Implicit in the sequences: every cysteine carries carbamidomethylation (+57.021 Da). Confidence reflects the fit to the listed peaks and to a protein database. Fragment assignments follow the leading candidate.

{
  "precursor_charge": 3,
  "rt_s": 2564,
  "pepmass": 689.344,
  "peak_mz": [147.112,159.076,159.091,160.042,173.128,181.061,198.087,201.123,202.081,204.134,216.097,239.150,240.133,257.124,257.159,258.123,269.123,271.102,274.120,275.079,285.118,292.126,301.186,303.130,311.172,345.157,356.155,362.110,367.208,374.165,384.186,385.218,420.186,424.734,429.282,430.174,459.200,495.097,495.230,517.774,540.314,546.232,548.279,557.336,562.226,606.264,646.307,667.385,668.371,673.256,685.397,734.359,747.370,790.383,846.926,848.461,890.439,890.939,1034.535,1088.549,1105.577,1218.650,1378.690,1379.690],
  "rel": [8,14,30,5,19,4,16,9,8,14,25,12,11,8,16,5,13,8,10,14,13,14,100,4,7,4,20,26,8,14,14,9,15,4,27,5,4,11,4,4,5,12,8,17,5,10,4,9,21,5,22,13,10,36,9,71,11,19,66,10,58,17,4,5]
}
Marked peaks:
y1	147.112
b2	159.076
W immonium	159.091
int(SI-CO)	173.128
int(SQ-H2O)	198.087
int(SI)	201.123
y2	204.134
int(SQ)	216.097
int(QQ)	257.124
int(QK)	257.159
int(AW)	258.123
b3-H2O	269.123
int(SW)	274.120
int(SQS-H2O)	285.118
int(YQ)	292.126
y3	301.186
int(SQS)	303.130
b4-H2O	356.155
b4	374.165
int(QQK)	385.218
int(YQQ)	420.186
y7++	424.734
y4	429.282
y8++	517.774
y5-NH3	540.314
int(YQQK)	548.279
y5	557.336
int(WYQQ)	606.264
y6-NH3	668.371
y6	685.397
y7	848.461
y8	1034.535
y9-NH3	1088.549
y9	1105.577
y10	1218.650
Possible identities:
- ASQSISSWLAWYQQKPGK isolated at M+1 (prob. 90%)
Molecular formula: C95H141N25O27
Calculated mass: 2064.0429 Da
Matched intensity: 71%
Backbone bonds with an ion: 12 of 17
Protein match: Immunoglobulin kappa variable 1-5 (IGKV1-5, P01602)
Residues: 47-64
Taxon: Homo sapiens

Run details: The sample analysed here came from Homo sapiens. Experimental condition: material: urine; method: MStern blot, Q Exactive, 75 min gradient, DDA. Protease used: trypsin. Fragmentation was carried out by HCD.